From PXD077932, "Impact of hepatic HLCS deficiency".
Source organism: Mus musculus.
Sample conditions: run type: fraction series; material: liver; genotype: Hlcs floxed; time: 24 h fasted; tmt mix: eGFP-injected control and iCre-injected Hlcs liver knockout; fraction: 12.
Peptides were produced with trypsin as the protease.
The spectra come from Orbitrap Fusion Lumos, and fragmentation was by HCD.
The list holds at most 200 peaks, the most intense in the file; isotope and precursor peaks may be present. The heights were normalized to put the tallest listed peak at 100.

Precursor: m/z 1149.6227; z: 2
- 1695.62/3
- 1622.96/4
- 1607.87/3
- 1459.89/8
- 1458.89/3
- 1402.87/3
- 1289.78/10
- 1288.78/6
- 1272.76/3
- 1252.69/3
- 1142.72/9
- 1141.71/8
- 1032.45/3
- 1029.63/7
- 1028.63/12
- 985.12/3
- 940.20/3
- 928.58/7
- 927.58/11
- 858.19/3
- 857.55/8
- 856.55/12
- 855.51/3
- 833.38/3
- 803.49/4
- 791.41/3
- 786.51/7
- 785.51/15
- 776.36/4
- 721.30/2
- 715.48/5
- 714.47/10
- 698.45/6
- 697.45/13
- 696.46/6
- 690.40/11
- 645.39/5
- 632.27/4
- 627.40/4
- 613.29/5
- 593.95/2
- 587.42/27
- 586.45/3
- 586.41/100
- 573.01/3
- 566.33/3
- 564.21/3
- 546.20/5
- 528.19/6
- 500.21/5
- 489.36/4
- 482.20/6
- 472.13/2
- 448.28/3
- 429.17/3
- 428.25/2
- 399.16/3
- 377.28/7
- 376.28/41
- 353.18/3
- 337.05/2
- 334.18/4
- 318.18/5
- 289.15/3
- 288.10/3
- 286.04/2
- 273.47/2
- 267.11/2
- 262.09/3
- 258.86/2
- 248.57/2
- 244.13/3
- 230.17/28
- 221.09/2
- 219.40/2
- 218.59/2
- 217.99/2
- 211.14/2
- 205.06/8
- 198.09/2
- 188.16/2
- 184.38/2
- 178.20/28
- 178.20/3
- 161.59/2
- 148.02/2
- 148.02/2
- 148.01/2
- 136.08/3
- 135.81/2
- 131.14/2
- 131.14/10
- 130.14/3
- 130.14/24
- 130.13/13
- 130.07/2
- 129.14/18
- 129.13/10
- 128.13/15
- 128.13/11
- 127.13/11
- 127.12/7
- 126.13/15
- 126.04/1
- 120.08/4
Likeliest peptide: M[+15.9949]GGSSGALYGLFLTAAAQPLK[+229.1629]
Confidence in the match: almost certain
Competing matches: none in contention
Mods: oxidation on M1 and a TMT 6/10/11-plex tag on K21
Elemental formula: C101[13C]4H169N24[15N]O30S
Error: +0.7 ppm
Bond coverage: 14 of 20
Protein: Triokinase/FMN cyclase (Tkfc, Q8VC30)
Protein positions: 443-463
Neutral mass: 2297.231 Da
Fragment annotation:
120.08 immonium F
126.13 reporter
127.12 reporter
127.13 reporter
128.13 reporter
128.13 reporter
129.13 reporter
129.14 reporter
130.13 reporter
130.14 reporter
130.14 reporter
131.14 reporter
131.14 reporter
136.08 immonium Y
198.09 b3-CH4SO
205.06 b2
211.14 int(PL)
221.09 int(YG)
230.17 tag ion
244.13 int(TAA)
262.09 b3
318.18 int(GLF)
334.18 int(LYG)
376.28 y1
377.28 y1 iso1
429.17 b6-CH4SO
489.36 y2
500.21 b7-CH4SO
546.20 b7-H2O
564.21 b7
586.41 y3
587.42 y3 iso1
613.29 b8-CH4SO
696.46 y4-H2O
697.45 y4-NH3
698.45 y4-NH3 iso1
714.47 y4
715.48 y4 iso1
776.36 b9-CH4SO
785.51 y5
786.51 y5 iso1
833.38 b10-CH4SO
856.55 y6
857.55 y6 iso1
927.58 y7
928.58 y7 iso1
1028.63 y8
1029.63 y8 iso1
1141.71 y9
1142.72 y9 iso1
1288.78 y10
1458.89 y12